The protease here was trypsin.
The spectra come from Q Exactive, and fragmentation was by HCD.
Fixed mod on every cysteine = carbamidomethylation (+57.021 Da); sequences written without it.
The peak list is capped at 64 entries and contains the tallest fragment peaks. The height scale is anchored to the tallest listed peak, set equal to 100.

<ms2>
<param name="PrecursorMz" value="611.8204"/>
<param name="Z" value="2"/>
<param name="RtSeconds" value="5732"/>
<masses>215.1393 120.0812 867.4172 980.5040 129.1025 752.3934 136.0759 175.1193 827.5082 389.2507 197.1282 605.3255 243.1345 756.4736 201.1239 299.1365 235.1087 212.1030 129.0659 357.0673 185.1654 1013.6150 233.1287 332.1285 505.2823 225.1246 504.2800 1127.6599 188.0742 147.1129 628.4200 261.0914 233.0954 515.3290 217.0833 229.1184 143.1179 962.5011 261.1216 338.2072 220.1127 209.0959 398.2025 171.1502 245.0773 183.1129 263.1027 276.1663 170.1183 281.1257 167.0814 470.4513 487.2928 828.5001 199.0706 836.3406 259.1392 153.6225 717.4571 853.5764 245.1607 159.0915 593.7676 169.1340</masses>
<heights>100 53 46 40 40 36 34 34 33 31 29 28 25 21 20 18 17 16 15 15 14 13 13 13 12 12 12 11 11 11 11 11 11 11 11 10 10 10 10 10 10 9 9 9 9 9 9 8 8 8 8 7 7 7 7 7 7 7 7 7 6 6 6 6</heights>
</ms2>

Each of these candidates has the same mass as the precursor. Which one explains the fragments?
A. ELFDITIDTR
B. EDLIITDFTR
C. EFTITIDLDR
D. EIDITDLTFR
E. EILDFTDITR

Answer E: EILDFTDITR. For the b and y ions, the match counts are 6 for A, 4 for B, 1 for C, 4 for D and 9 for E.

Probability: 0.99
Fragment matches:
- a(2), 215.1393
- F immonium, 120.0812
- y(7), 867.4172
- y(8), 980.5040
- y(6), 752.3934
- y(1), 175.1193
- y(3), 389.2507
- y(5), 605.3255
- b(2), 243.1345
- int LD-CO, 201.1239
- int DF-CO, 235.1087
- b(2)-H2O, 225.1246
- y(4), 504.2800
- int TD, 217.0833
- int LD, 229.1184
- y(8)-H2O, 962.5011
- b(3)-H2O, 338.2072
- int DF, 263.1027
- y(2), 276.1663
- int TD-H2O, 199.0706
- y(2)-NH3, 259.1392